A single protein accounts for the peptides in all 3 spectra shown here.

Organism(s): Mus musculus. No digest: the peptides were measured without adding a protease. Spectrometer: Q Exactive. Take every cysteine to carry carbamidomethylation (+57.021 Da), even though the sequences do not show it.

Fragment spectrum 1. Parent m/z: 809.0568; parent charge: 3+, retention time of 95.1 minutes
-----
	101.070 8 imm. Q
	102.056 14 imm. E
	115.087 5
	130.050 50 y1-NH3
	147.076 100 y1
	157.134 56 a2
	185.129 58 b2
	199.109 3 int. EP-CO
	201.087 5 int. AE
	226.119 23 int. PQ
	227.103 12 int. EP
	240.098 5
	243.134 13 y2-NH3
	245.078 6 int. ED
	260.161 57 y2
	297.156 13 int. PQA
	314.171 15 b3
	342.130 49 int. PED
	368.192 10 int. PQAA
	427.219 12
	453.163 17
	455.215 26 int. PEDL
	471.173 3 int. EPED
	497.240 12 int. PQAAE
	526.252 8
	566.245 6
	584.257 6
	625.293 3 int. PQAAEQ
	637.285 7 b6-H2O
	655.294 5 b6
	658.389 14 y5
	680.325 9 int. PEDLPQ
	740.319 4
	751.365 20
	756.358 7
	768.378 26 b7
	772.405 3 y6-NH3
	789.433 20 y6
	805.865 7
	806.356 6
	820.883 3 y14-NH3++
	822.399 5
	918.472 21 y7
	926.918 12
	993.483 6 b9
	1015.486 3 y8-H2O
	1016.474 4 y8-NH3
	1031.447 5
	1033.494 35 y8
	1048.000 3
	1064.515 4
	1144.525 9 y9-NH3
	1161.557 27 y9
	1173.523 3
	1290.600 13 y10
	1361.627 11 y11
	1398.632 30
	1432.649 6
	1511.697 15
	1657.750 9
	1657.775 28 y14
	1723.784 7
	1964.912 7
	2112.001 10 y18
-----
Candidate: ALEPEDLPQAAEQDEMRLELQ
Match confidence: 0.98

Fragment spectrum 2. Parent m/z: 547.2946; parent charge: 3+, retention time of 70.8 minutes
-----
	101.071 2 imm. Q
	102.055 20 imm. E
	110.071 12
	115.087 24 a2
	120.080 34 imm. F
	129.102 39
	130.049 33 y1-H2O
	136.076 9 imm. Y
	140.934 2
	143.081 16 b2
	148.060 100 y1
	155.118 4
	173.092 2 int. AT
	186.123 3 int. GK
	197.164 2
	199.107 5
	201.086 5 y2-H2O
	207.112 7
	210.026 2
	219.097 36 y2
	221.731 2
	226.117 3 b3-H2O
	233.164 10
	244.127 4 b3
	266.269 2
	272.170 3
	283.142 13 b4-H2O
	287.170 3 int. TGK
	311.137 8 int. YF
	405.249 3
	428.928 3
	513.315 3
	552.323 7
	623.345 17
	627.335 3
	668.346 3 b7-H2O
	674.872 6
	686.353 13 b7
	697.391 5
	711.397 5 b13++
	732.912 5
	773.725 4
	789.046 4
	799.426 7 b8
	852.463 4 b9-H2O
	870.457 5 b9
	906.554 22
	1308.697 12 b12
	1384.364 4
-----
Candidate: AATGKQELAKYFLAE
Match confidence: 0.99

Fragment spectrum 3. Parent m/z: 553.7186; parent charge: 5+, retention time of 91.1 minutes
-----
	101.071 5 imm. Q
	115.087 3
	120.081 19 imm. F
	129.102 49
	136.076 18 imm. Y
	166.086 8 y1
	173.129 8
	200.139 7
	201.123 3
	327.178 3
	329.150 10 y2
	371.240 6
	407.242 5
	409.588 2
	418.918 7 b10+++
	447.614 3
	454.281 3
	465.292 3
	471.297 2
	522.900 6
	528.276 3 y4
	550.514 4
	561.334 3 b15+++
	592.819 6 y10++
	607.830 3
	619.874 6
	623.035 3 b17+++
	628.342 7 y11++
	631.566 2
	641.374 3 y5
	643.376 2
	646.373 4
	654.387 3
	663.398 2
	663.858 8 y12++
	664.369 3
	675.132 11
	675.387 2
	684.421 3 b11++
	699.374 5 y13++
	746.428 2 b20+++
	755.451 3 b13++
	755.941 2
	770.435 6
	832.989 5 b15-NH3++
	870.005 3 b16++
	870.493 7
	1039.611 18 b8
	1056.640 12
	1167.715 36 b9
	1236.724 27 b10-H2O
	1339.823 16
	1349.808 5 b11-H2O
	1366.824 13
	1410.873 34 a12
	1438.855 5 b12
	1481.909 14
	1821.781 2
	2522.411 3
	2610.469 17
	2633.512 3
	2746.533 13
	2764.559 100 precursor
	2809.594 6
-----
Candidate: PRLRQFLQKSLAAATGKQELAKYF
Match confidence: 0.99

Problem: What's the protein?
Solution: Somatostatin (Sst, P60041).

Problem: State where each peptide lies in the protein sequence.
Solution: PRLRQFLQKSLAAATGKQELAKYF (29-52), AATGKQELAKYFLAE (41-55), ALEPEDLPQAAEQDEMRLELQ (67-87).

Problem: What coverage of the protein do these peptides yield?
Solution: The coverage comes to 48 of 116 residues, or 41%.